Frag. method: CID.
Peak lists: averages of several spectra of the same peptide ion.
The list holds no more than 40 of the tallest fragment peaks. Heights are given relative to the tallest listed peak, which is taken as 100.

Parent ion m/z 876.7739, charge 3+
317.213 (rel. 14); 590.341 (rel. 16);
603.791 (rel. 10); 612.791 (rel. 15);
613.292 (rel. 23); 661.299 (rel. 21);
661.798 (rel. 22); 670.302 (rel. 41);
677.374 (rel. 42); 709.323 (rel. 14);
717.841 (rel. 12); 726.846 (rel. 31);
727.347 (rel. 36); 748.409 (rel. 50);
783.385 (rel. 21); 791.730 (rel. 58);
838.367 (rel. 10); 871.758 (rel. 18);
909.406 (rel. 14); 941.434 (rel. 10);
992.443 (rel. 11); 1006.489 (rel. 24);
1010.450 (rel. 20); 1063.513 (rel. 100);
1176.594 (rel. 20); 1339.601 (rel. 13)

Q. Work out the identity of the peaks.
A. 317.21 y3, 590.34 y6, 677.37 y7, 748.41 y8, 1006.49 y10, 1063.51 y11, 1176.59 y12, 709.32 b6, 838.37 b7, 909.41 b8, 1010.45 b9, 612.79 b11++, 1339.60 b12, 670.30 b12++, 726.85 b13++, 783.39 b14++, 992.44 b9-H2O, 603.79 b11-H2O++, 661.30 b12-H2O++, 661.80 b12-NH3++, 717.84 b13-H2O++, 613.29 b11++ M+1, 727.35 b13++ M+1

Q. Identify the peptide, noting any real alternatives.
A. KFSSC(cam)VEATLTDLLGEEASSSVVAK
How sure: confident, 99%

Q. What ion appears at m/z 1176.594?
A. It is y12 at m/z 1176.594: the last 12 residues (LGEEASSSVVAK), charge 1+.